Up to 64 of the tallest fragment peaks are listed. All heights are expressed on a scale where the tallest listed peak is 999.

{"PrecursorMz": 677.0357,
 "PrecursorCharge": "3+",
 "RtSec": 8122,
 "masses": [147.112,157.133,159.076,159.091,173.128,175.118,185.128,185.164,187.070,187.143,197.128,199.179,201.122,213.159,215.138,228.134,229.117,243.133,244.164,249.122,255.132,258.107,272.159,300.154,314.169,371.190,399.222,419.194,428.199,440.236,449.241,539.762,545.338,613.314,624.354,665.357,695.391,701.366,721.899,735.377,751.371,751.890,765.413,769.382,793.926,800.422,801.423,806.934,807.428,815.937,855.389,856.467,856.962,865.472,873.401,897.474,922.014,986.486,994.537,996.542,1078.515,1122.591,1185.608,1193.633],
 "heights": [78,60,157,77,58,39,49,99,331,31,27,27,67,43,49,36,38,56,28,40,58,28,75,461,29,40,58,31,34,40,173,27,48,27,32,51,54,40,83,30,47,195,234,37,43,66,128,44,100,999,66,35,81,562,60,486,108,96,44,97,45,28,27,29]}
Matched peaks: 147.112 is y1 +K, 545.338 is y4 +LRE, 665.357 is y10^2, 721.899 is y11^2 +I, 765.413 is y12^2 +S, 815.937 is y13^2 +T, 865.472 is y14^2 +V, 922.014 is y15^2 +L, 187.070 is b2 +DA, 300.154 is b3 +L, 399.222 is b4 +V, 806.934 is y13-H2O^2, 807.428 is y13-NH3^2, 856.467 is y14-H2O^2, 856.962 is y14-NH3^2, 159.076 is a2, 272.159 is a3, 157.133 is internal-AL-CO, 173.128 is internal-VT-CO, 185.128 is internal-AL, 185.164 is internal-LV-CO, 201.122 is internal-VT, 213.159 is internal-LV, 215.138 is internal-EL-CO, 243.133 is internal-EL, 258.107 is internal-QE, 371.190 is internal-IQE
Suggested sequence: DALVTSIQEELRELREK
How sure: very strong, 99%
PTMs: none | Molecular formula: C86H149N25O31 | Calculated mass: 2028.0851 Da | Share of listed intensity explained: 63% | Bond coverage: 8 of 16 | Taxon: Sparus aurata

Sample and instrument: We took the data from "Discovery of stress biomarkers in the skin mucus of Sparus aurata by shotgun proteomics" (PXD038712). Taxon: Sparus aurata. Protease used: trypsin. Data acquired on Q Exactive.